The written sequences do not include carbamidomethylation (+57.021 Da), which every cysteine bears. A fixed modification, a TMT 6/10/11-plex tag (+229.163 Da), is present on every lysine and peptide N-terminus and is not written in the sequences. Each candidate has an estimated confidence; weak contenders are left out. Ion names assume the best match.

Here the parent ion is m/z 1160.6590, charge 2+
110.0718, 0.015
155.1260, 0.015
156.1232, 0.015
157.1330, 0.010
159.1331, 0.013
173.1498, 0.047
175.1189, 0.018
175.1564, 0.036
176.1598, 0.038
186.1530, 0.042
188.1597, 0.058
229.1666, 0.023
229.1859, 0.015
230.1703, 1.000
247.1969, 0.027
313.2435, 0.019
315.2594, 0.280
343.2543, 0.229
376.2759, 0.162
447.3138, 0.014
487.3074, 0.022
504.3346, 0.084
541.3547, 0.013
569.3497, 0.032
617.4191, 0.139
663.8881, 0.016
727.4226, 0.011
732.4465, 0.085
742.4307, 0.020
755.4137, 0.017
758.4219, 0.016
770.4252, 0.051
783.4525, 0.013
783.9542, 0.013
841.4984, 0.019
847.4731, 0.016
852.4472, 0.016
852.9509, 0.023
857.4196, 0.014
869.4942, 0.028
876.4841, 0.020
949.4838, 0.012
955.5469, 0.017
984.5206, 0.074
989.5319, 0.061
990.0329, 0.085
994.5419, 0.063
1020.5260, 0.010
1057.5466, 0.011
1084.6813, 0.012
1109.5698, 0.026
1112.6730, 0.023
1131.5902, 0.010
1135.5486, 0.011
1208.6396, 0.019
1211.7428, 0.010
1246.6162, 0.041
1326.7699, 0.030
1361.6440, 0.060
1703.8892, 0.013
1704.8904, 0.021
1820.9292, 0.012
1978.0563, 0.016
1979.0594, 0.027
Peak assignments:
ion	m/z
y1	376.2759
y2	504.3346
y3	617.4191
y4	732.4465
y5	847.4731
y6	994.5419
y7	1109.5698
y8	1208.6396
y9++	783.4525
y11++	876.4841
y13	1978.0563
y13++	989.5319
b1	343.2543
b3	569.3497
b5	755.4137
b6	1112.6730
b7	1211.7428
b8	1326.7699
b8++	663.8881
b11	1703.8892
b11++	852.4472
y2-NH3	487.3074
a1	315.2594
a3	541.3547
a5	727.4226
a6	1084.6813
internal PEGEK	770.4252
internal PEGEKV	869.4942
tag ion	230.1703
y9++ M+1	783.9542
b11++ M+1	852.9509
y13++ M+1	990.0329
b11 M+1	1704.8904
y13 M+1	1979.0594
Best candidate: IPEGEKVDFDDIQK, 0.99
Mods: only the fixed ones | Molecular formula: C96[13C]12H173N20[15N]3O32 | Theoretical neutral mass: 2319.2931 Da | Intensity explained: 78% | Bonds covered: 11 of 13 | Species: Mus musculus | Precursor neutral mass: 2319.303 Da | Residues whose order the peaks leave open: P2-E3, G4-E5

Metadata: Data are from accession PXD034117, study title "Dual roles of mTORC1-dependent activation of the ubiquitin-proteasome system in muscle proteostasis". Source species: Mus musculus. Experimental condition: material: skeletal muscle. Digestion of the proteins employed trypsin. Acquisition was done on Q Exactive HF.